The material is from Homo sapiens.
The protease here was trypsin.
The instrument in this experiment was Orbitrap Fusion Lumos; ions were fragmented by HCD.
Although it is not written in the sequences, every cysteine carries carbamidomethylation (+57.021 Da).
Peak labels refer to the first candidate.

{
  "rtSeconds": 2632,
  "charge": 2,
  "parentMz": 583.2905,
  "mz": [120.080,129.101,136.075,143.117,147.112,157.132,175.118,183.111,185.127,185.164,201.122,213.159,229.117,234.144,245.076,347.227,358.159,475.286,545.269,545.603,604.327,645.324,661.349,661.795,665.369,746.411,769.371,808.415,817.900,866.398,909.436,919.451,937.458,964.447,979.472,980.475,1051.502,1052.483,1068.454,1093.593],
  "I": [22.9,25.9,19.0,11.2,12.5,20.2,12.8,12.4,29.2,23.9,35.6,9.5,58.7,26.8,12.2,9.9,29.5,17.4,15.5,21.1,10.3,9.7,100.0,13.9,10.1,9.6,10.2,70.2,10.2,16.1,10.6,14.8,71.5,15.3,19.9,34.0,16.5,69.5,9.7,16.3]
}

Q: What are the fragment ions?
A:
147.11,y1
234.14,y2
347.23,y3
475.29,y4
604.33,y5
661.35,y6
808.42,y7
937.46,y8
1052.48,y9
229.12,b2
358.16,b3
129.10,y1-H2O
919.45,y8-H2O
201.12,a2
245.08,internal DE
120.08,immonium F

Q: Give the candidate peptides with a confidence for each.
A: LDEFGEQLSK, probability 99%